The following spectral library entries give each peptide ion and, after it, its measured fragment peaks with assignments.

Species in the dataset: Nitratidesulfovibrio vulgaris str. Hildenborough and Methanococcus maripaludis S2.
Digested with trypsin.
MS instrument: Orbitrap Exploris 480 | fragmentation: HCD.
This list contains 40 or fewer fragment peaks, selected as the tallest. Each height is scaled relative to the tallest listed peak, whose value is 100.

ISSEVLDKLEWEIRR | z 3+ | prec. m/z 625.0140
102.056	5	Imm-E
120.081	9	?
129.103	26	?
136.076	13	?
143.119	5	?
147.113	6	?
173.129	17	a2
175.120	6	y1
197.129	8	?
201.124	13	b2
234.145	6	?
296.198	25	?
367.270	7	?
395.269	26	?
409.279	10	?
414.235	7	?
480.357	6	?
508.352	20	?
526.359	7	?
558.309	11	y13+++
565.329	24	y8++
587.318	9	y14+++
622.841	8	y9++
662.320	5	?
679.385	21	y10++
688.367	5	?
689.366	6	?
690.367	8	?
728.918	21	y11++
759.430	5	y5
787.432	8	?
788.436	14	?
793.436	14	y12++
827.469	10	?
828.459	15	?
836.957	65	y13++
871.462	10	y14-H2O++
880.473	100	y14++
900.520	6	?
971.549	5	?
Assignment confidence: high, 99%

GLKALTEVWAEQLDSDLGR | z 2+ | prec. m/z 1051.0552
129.102	70	?
345.225	25	y3
352.236	17	b4-H2O
370.246	50	b4
455.337	9	a5
468.250	8	?
483.330	38	b5
547.285	32	y5
581.336	9	?
582.324	9	?
584.379	20	b6
599.363	10	?
642.385	15	?
662.312	15	y6
682.391	9	?
695.409	8	b7-H2O
700.396	9	?
713.424	20	b7
775.397	12	y7
794.486	11	b8-H2O
812.491	39	b8
813.460	22	?
831.443	11	?
903.454	20	y8
965.995	13	y17++
966.502	18	y17++ isotope
998.571	14	b9
1032.499	28	y9
1042.051	17	p-H2O++
1042.549	27	p-NH3++
1043.038	12	?
1069.607	10	b10
1103.536	58	y10
1289.616	100	y11
1388.686	43	y12
1517.727	28	y13
1618.779	41	y14
1731.865	18	y15
1802.911	15	y16
1803.890	12	?
Assignment confidence: high, 99%